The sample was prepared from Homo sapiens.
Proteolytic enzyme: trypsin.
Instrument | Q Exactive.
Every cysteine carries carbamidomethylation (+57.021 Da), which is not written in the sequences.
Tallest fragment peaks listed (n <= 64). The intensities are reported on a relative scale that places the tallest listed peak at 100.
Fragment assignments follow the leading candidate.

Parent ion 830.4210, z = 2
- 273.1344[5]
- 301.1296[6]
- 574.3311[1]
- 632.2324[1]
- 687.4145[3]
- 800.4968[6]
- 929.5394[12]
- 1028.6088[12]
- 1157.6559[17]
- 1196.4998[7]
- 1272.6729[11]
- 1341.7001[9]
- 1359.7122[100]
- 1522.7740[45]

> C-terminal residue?
It is arginine (R).

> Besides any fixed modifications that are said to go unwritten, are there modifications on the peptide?
Negative.

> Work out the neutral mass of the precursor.
1658.827 Da, the result of (m/z minus 1.00728) times 2.

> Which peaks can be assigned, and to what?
{"574.33": "y5", "687.41": "y6", "800.50": "y7", "929.54": "y8", "1028.61": "y9", "1157.66": "y10", "1272.67": "y11", "1359.71": "y12", "1522.77": "y13", "301.13": "b2", "632.23": "b5", "1341.70": "y12-H2O", "273.13": "a2"}

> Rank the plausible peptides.
1. HYSDEVEIIQGLTR (confidence 99%)

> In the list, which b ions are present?
b2 and b5.